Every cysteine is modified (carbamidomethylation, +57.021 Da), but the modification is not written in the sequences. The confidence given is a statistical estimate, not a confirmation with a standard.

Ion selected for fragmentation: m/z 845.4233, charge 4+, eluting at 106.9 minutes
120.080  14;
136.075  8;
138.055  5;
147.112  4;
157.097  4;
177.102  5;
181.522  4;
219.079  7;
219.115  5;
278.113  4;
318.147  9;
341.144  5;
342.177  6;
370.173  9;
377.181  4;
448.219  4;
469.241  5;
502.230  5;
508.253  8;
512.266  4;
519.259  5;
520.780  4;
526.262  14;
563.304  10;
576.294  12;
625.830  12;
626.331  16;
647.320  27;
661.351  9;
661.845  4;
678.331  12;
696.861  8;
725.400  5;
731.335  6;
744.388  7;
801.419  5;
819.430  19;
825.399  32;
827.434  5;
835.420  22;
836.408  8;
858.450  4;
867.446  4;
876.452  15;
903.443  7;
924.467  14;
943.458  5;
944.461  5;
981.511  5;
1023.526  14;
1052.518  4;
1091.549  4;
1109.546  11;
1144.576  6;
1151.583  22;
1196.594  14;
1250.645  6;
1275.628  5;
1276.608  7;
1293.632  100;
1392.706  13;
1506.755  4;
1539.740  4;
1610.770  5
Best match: VGQGPSPPVGFQVAANYVAM[Oxidation]VPSGQVFDSSLEK, 99%
Mods: oxidation on M20; Molecular formula: C151H232N38O48S; Theoretical neutral mass: 3377.6602 Da; Share of listed intensity explained: 69%; Taxon: Pisum sativum; Order not fixed by the main ion series: V1-G2, Q3-G4, P5-S6, P7-V9, A14-N16, Y17-V18, P22-S23, S29-E32
Ions assigned: imm(F) at 120.08 | imm(Y) at 136.08 | y1 at 147.11 | b2 at 157.10 | AM[Oxidation] internal at 219.08 | NY internal at 278.11 | VAM[Oxidation] internal at 318.15 | b4 at 342.18 | QGPS internal at 370.17 | NYV internal at 377.18 | ANYV internal at 448.22 | PSGQV internal at 469.24 | b6-H2O at 508.25 | b6 at 526.26 | y5 at 563.30 | PPVGFQ internal at 626.33 | y12++ at 647.32 | y6 at 678.33 | y13++ at 696.86 | b9-H2O at 801.42 | b9 at 819.43 | y7 at 825.40 | b10-H2O at 858.45 | b10 at 876.45 | y8 at 924.47 | b11 at 1023.53 | y9 at 1052.52 | y10 at 1109.55 | b12 at 1151.58 | b13 at 1250.65 | y12-H2O at 1275.63 | y12-NH3 at 1276.61 | y12 at 1293.63 | b16 at 1506.76 | y14 at 1539.74 | y15 at 1610.77

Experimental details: Biological source: Lathyrus oleraceus. Sample conditions: material: chloroplast membrane fraction; extract: sucrose gradient membrane fraction, in-gel tryptic digest. Enzymatic digestion was performed using trypsin. Spectra were acquired on Orbitrap Eclipse.